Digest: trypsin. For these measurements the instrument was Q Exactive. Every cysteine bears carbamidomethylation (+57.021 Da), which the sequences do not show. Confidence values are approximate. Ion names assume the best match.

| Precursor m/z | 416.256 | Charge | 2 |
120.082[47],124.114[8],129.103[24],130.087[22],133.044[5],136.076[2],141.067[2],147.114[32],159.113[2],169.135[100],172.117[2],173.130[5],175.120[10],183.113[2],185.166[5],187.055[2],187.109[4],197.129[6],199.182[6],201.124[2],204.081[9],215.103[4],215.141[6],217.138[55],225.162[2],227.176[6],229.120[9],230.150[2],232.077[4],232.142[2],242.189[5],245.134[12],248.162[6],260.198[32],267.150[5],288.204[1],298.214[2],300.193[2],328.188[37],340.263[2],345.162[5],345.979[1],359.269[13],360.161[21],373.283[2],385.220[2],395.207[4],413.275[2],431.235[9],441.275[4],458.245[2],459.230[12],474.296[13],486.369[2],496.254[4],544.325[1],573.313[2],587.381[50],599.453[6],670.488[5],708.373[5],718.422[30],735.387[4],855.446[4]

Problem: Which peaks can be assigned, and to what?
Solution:
147.114  y1
260.198  y2
359.269  y3
474.296  y4
587.381  y5
718.422  y6
245.134  b2
129.103  y1-H2O
130.087  y1-NH3
242.189  y2-H2O
217.138  a2
328.188  internal LDV
360.161  internal MLD
441.275  internal LDVI
459.230  internal MLDV

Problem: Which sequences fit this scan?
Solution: LMLDVIK (99%)

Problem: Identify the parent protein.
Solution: RAN GTPase-activating protein 1 (RANGAP1, Q9LE82), residues 95 to 101; number of other genes with the same peptide: 1.

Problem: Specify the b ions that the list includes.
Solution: b2.